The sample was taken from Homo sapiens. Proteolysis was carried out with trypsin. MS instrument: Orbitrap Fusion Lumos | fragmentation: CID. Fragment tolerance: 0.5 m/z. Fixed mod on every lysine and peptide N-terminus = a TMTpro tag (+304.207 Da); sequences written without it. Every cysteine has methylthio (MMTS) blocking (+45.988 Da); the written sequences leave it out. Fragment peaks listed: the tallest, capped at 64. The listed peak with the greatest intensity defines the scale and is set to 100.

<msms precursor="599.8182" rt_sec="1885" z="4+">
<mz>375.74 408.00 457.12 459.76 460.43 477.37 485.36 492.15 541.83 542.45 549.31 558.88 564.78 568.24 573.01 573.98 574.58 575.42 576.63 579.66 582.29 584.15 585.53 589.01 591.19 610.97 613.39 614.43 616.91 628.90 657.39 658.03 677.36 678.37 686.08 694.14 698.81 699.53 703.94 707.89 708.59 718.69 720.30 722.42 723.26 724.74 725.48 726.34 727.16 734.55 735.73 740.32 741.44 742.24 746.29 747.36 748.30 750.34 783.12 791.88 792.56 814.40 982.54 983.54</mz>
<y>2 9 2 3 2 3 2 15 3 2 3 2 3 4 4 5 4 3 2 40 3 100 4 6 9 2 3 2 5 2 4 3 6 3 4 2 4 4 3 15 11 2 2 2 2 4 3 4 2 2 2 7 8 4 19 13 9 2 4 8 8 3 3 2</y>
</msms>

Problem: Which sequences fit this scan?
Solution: SKEESSGTPAHQM[Oxidation]NLR (prob. 0.99)

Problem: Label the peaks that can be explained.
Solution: 408.00 is y6^2; 492.15 is y8^2; 549.31 is y4; 677.36 is y5; 678.37 is y5 isotope; 707.89 is b8^2; 791.88 is b10^2; 814.40 is y6; 982.54 is y8; 983.54 is y8 isotope

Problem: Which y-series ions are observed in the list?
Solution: y4, y5, y6 and y8.

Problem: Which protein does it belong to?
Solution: Fermitin family homolog 2 (FERMT2, Q96AC1), residues 409 to 424.